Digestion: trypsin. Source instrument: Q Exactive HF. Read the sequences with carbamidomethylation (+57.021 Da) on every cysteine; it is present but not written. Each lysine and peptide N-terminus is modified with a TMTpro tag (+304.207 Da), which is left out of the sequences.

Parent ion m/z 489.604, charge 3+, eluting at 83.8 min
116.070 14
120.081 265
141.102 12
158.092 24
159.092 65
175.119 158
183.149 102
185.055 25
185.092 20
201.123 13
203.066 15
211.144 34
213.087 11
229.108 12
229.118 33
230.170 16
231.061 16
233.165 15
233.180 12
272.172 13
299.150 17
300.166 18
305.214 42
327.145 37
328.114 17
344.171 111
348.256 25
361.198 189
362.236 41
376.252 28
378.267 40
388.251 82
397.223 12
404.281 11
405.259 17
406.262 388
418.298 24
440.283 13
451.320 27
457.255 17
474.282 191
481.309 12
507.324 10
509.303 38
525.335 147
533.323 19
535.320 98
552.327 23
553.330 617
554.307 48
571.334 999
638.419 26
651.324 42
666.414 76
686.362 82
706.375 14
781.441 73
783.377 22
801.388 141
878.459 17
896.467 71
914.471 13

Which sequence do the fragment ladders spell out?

Charge 3+ and m/z 489.604 put the neutral mass of the precursor at 1465.790 Da.

The y ions, taken from the C-terminus, build up from water plus a proton (19.018):
y1 175.119: +156.101 = R
y2 361.198: +186.079 = W
y3 474.282: +113.084 = L/I
y4 571.334: +97.052 = P
y5 686.362: +115.028 = D
y6 801.388: +115.026 = D
y7 914.471: +113.083 = L/I
Difference between MH+ and the last y ion: 552.33 = perhaps F + T, after taking off the terminal +304.21 (order unknown)

b ladder as read from the N-terminus, with a proton (1.007) as the base:
b1 406.262: +405.255 = T with the terminal +304.21
b2 553.330: +147.068 = F
b3 666.414: +113.084 = L/I
b4 781.441: +115.027 = D
b5 896.467: +115.026 = D

TFLDDPIWR is the matched peptide, and its calculated mass is 1465.789 Da. These steps cannot tell L from I.

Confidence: high
Assignments:
imm F	120.081
y1-NH3	158.092
imm W	159.092
y1	175.119
int. PI-CO	183.149
int. DP-CO	185.092
int. LD-CO	201.123
int. DD-CO	203.066
int. PI	211.144
int. DP	213.087
int. LD	229.118
int. DD	231.061
cleaved tag	305.214
int. DDP	328.114
y2-NH3	344.171
y2	361.198
a1	378.267
int. PIW	397.223
b1	406.262
y3-NH3	457.255
y3	474.282
a2	525.335
b2-H2O	535.320
b2	553.330
y4-NH3	554.307
y4	571.334
a3	638.419
b3	666.414
y5	686.362
b4	781.441
y6-H2O	783.377
y6	801.388
b5-H2O	878.459
b5	896.467
y7	914.471